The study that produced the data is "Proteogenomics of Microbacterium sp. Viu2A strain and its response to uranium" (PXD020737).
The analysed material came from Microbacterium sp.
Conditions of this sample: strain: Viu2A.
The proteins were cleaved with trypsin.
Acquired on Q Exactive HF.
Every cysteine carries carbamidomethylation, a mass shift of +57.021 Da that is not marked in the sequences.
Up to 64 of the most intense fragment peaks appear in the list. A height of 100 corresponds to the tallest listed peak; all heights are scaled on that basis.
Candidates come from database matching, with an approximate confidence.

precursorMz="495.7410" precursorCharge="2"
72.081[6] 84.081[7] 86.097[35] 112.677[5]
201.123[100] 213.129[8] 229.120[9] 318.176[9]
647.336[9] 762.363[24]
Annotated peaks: 318.18 (y3); 647.34 (y6); 762.36 (y7); 229.12 (b2); 201.12 (a2); 84.08 (immonium K-NH3); 86.10 (immonium L/I)
Top hit: DLDTDLNGK
Assignment confidence: strong
Modified residues: none
Precursor mass error: +0.9 ppm
Bond coverage: 3 of 8
Source protein: Hypoxanthine phosphoribosyltransferase (hpt, A0ACD4B724)
Measured neutral mass: 989.467 Da
Residues the ladder does not order: D1-L2, T4-L6, N7-K9